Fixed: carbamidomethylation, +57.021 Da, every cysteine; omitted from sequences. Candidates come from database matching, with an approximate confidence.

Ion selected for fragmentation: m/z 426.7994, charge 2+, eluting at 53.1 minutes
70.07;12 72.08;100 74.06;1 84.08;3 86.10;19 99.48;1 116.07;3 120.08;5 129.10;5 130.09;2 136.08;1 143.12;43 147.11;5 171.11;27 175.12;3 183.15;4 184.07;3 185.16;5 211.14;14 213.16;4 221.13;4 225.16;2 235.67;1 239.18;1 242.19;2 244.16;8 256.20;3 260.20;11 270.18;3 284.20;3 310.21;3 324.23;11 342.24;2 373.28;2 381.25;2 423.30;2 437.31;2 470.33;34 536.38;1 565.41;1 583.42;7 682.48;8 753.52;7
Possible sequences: {"VAVLPLLK": "99%"}
Monoisotopic mass: 851.5844 Da; Bonds covered: 7 of 7; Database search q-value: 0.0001; Source protein: glycine--tRNA ligase (PHATRDRAFT_50885, B7FXK7); Organism: Phaeodactylum tricornutum; Observed mass: 851.584 Da; Residues whose order the peaks leave open: none
Matched peaks: 72.08: imm(V), 143.12: a2, 470.33: y4, 171.11: b2, 86.10: imm(L/I), 211.14: int. LP, 70.07: imm(P), 260.20: y2, 324.23: int. LPL, 682.48: y6, 583.42: y5, 753.52: y7, 147.11: y1, 185.16: int. VL-CO, 129.10: y1-H2O, 213.16: int. VL, 183.15: int. LP-CO, 270.18: b3, 84.08: imm(K-NH3), 310.21: int. VLP, 284.20: int. AVL, 423.30: int. VLPL, 242.19: a3, 130.09: y1-NH3, 381.25: int. AVLP, 373.28: y3, 235.67: y4(2+)

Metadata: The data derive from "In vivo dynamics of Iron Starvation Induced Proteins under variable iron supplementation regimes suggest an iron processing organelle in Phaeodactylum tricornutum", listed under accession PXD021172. Species sampled: Phaeodactylum tricornutum. The peptides result from digestion with trypsin. Acquisition was done on Q Exactive Plus.